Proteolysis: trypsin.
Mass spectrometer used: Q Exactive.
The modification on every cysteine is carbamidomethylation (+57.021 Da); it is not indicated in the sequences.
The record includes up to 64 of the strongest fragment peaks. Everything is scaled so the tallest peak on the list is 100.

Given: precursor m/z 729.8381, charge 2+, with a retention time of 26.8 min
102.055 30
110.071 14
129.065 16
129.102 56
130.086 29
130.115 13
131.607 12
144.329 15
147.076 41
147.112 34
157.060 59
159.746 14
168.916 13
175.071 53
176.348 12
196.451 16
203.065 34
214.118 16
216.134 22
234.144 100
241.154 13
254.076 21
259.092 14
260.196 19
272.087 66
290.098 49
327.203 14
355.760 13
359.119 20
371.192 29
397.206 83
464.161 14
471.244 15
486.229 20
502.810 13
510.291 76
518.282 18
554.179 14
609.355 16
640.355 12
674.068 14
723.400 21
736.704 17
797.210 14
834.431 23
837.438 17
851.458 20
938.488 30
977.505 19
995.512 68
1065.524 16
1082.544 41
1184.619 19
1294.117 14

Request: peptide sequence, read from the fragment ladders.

The precursor has m/z 729.8381 and charge 2+, which gives a neutral mass of 1457.662 Da.

y series, reading in from the C-terminus, initial value water plus a proton (19.018):
y1 147.112: +128.094 = K
y2 234.144: +87.032 = S
y3 397.206: +163.062 = Y
y4 510.291: +113.085 = L/I
y5 609.355: +99.064 = V
y6 723.400: +114.045 = N
y7 851.458: +128.058 = Q
y8 938.488: +87.030 = S
y9 995.512: +57.024 = G
y10 1082.544: +87.032 = S
Delta mass, final y ion to intact peptide (MH+): 376.12 = a gap (residues unknown)

From a start of one proton (1.007), the b ions read from the N-terminal end:
b2 175.071: +174.064 = possibly S + S
b3 290.098: +115.027 = D
b5 464.161: +174.063 = possibly S + S

The complement of y 1082.544 lies 87.03 from b 290.098: S

From these steps alone: [gap 174.064]DSSGSQNVLYSK. I and L are not distinguished.

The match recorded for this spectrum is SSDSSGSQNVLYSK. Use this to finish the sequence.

- SS: calculated 174.064, observed 174.064
Peptide mass: 1457.663 Da (calculated).

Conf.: 0.99
What each peak is: y1-H2O 129.102 | y1-NH3 130.086 | a2 147.076 | y1 147.112 | b2-H2O 157.060 | b2 175.071 | internal SD 203.065 | internal NV 214.118 | y2-H2O 216.134 | y2 234.144 | b3-H2O 272.087 | b3 290.098 | internal NVL 327.203 | b4-H2O 359.119 | y3 397.206 | b5 464.161 | y4 510.291 | y5 609.355 | y6 723.400 | y7-NH3 834.431 | y7 851.458 | y8 938.488 | y9-H2O 977.505 | y9 995.512 | y10-NH3 1065.524 | y10 1082.544